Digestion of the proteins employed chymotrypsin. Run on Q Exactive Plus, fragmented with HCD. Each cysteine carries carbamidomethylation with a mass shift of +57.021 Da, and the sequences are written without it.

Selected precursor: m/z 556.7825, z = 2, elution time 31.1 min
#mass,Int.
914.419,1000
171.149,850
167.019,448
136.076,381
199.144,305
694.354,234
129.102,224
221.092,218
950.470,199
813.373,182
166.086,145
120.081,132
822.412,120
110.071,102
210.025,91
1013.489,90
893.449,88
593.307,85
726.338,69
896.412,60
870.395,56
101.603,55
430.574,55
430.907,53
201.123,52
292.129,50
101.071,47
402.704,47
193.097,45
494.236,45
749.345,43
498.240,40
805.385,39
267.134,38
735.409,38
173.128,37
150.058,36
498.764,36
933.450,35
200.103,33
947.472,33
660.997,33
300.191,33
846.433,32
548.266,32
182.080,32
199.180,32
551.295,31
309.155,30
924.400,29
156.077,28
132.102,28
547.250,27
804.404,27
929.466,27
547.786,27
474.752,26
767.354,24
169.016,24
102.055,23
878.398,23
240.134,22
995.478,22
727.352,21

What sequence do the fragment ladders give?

Precursor m/z 556.7825, charge 2+, neutral mass 1111.550 Da.

y ladder, starting at 19.018 for water plus a proton, read from the C-terminus:
y1 166.086: +147.068 = F
y2 267.134: +101.048 = T
y ion 726.338: +459.204 = residues left unassigned
y ion 813.373: +87.035 = S
y ion 914.419: +101.046 = T
y ion 1013.489: +99.070 = V
What is left from the last y ion to MH+: 99.07 = V

b series, N-terminal residue first, counted from a proton (1.007):
b2 199.144: +198.137 = a gap consistent with V + V
b3 300.191: +101.047 = T
b ion 846.433: +546.242 = residues left unassigned
b ion 947.472: +101.039 = T
From: last b ion; to: whole peptide (MH+ - H2O); difference: 147.08 = F

Sequence with mass gaps: VVTS(459.204 Da)TF.

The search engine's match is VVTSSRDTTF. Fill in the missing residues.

- SRDT: calculated 459.208, observed 459.204
Its calculated mass is 1111.551 Da, and the precursor gives 1111.550.

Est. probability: 99%
Labelled peaks: [(120.081, "Imm-F"), (166.086, "y1"), (171.149, "a2"), (173.128, "internal VT-CO"), (199.144, "b2"), (201.123, "internal VT"), (267.134, "y2"), (300.191, "b3"), (498.240, "y9-H2O 2+"), (548.266, "precursor-NH3 2+"), (726.338, "y6"), (813.373, "y7"), (846.433, "b8"), (896.412, "y8-H2O"), (914.419, "y8"), (929.466, "b9-H2O"), (947.472, "b9"), (995.478, "y9-H2O"), (1013.489, "y9")]